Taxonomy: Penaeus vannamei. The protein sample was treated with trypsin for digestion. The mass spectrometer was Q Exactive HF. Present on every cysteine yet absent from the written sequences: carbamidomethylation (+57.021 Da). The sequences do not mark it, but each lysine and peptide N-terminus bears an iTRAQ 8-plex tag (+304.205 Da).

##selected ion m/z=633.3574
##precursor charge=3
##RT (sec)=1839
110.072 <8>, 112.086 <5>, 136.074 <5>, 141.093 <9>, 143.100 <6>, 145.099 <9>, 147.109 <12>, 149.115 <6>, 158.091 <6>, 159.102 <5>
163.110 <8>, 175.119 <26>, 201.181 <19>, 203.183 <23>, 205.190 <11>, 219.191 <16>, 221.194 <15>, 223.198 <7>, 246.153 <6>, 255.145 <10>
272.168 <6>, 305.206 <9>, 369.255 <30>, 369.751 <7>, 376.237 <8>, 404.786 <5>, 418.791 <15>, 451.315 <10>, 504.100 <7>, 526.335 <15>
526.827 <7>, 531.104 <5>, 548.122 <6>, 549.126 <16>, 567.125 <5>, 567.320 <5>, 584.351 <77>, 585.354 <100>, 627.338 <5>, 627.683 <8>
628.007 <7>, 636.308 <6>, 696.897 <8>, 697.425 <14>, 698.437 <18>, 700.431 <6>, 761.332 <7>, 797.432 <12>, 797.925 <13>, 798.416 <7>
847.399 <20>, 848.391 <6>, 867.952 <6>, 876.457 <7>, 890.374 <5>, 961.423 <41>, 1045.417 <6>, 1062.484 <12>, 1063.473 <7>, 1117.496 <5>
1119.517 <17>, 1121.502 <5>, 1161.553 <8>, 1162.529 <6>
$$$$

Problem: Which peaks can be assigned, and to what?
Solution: {"y1 +R": 175.119, "y7": 847.399, "y8 +N": 961.423, "y9 +T": 1062.484, "y10 +V": 1161.553, "b1++ +K": 369.255, "b2++ +V": 418.791, "b4++ +TN": 526.335, "b7++ +PDE": 696.897, "y1-NH3": 158.091, "parent-NH3+++": 627.683, "imm(R-NH3)": 112.086}

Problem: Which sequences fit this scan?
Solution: KVTNPDELMSR
P(correct): 0.99

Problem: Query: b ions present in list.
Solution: b1, b2, b4 and b7.

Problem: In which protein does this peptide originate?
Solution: Peptidase M60 domain-containing protein (C7M84_018878, A0A423SGB9), residues 491 to 501; number of other genes with the same peptide: 2.

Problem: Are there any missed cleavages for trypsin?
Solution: The count is 1, after K1.

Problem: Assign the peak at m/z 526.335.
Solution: The ion b4++ gives the peak at m/z 526.335; it corresponds to the first 4 residues (KVTN), charge 2+.